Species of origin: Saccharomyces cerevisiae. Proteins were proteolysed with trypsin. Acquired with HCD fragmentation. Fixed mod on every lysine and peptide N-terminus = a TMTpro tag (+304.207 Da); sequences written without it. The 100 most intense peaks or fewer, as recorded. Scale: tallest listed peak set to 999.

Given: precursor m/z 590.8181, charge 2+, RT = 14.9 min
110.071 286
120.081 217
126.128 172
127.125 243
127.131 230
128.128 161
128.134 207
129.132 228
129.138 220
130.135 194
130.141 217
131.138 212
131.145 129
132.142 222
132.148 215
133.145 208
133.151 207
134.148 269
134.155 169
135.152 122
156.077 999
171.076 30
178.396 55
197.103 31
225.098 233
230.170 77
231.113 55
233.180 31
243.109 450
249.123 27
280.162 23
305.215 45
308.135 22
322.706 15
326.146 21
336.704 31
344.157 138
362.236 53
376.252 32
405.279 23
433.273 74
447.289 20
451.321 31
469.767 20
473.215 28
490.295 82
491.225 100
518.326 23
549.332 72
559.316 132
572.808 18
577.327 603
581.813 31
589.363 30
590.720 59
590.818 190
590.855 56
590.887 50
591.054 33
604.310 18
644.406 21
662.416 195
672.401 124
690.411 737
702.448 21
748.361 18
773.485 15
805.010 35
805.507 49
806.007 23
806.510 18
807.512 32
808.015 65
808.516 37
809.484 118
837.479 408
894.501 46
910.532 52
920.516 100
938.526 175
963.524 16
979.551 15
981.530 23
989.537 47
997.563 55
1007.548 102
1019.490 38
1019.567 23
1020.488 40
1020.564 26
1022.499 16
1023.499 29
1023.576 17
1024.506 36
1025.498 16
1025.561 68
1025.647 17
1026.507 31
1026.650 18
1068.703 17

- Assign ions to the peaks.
    156.077 y1
  243.109 y2
  344.157 y3
  491.225 y4
  604.310 y5
  748.361 y7
  362.236 b1
  433.273 b2
  490.295 b3
  577.327 b4
  690.411 b5
  837.479 b6
  938.526 b7
  1025.561 b8
  225.098 y2-H2O
  326.146 y3-H2O
  473.215 y4-H2O
  559.316 b4-H2O
  672.401 b5-H2O
  920.516 b7-H2O
  1007.548 b8-H2O
  405.279 a2
  549.332 a4
  662.416 a5
  809.484 a6
  910.532 a7
  997.563 a8
  581.813 precursor-H2O++
  590.818 precursor++
  231.113 internal FT-H2O
  249.123 internal FT
  110.071 imm. H
  120.081 imm. F
  305.215 intact tag
  126.128 tag reporter
  127.125 tag reporter
  127.131 tag reporter
  128.128 tag reporter
  128.134 tag reporter
  129.132 tag reporter
  129.138 tag reporter
  130.135 tag reporter
  130.141 tag reporter
  131.138 tag reporter
  131.145 tag reporter
  132.142 tag reporter
  132.148 tag reporter
  133.145 tag reporter
  133.151 tag reporter
  134.148 tag reporter
  134.155 tag reporter
  135.152 tag reporter

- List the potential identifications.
  GAGSIFTSH (very high, 99%)